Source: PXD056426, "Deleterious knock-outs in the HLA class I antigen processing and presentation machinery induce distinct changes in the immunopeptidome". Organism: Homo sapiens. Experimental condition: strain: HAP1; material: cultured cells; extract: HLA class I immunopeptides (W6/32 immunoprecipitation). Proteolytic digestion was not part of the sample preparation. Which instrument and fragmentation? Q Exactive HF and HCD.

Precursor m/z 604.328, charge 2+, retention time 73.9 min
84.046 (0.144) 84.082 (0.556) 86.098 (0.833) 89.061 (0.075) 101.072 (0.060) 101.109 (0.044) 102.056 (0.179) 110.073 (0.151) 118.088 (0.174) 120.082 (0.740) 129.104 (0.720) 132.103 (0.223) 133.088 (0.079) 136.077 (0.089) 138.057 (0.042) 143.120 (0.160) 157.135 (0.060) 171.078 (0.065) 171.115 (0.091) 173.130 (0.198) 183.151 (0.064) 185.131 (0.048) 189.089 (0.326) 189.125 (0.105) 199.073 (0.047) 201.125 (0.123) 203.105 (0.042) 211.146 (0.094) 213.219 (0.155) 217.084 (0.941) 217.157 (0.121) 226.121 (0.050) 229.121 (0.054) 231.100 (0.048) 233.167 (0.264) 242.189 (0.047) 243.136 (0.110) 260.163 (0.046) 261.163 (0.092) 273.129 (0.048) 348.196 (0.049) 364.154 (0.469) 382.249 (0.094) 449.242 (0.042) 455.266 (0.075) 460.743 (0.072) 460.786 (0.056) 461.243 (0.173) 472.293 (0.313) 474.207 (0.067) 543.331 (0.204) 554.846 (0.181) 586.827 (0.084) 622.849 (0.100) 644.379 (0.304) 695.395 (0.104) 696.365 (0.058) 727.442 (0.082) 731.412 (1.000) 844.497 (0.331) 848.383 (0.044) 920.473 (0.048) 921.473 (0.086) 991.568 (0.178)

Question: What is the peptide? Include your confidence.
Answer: SEFLSTAPRSL
Certainty: 0.99
Next best: n/a

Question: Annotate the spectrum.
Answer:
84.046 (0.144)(imm. E-18) 84.082 (0.556)(?) 86.098 (0.833)(imm. L/I) 89.061 (0.075)(?) 101.072 (0.060)(?) 101.109 (0.044)(?) 102.056 (0.179)(imm. E) 110.073 (0.151)(?) 118.088 (0.174)(?) 120.082 (0.740)(imm. F) 129.104 (0.720)(?) 132.103 (0.223)(y1) 133.088 (0.079)(?) 136.077 (0.089)(?) 138.057 (0.042)(?) 143.120 (0.160)(?) 157.135 (0.060)(?) 171.078 (0.065)(?) 171.115 (0.091)(?) 173.130 (0.198)(?) 183.151 (0.064)(?) 185.131 (0.048)(?) 189.089 (0.326)(a2) 189.125 (0.105)(?) 199.073 (0.047)(b2-18) 201.125 (0.123)(y2-18) 203.105 (0.042)(?) 211.146 (0.094)(?) 213.219 (0.155)(?) 217.084 (0.941)(b2) 217.157 (0.121)(?) 226.121 (0.050)(?) 229.121 (0.054)(?) 231.100 (0.048)(?) 233.167 (0.264)(FL-28 internal) 242.189 (0.047)(?) 243.136 (0.110)(?) 260.163 (0.046)(?) 261.163 (0.092)(FL internal) 273.129 (0.048)(?) 348.196 (0.049)(FLS internal) 364.154 (0.469)(b3) 382.249 (0.094)(?) 449.242 (0.042)(FLST internal) 455.266 (0.075)(y4-17) 460.743 (0.072)(?) 460.786 (0.056)(?) 461.243 (0.173)(?) 472.293 (0.313)(y4) 474.207 (0.067)(?) 543.331 (0.204)(y5) 554.846 (0.181)(?) 586.827 (0.084)(?) 622.849 (0.100)(?) 644.379 (0.304)(y6) 695.395 (0.104)(?) 696.365 (0.058)(?) 727.442 (0.082)(?) 731.412 (1.000)(y7) 844.497 (0.331)(y8) 848.383 (0.044)(?) 920.473 (0.048)(?) 921.473 (0.086)(?) 991.568 (0.178)(y9)

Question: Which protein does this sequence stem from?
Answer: Origin recognition complex subunit 2 (ORC2, Q13416), residues 156 to 166.

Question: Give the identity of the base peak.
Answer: It is y7 at m/z 731.412: the last 7 residues (STAPRSL), charge 1+.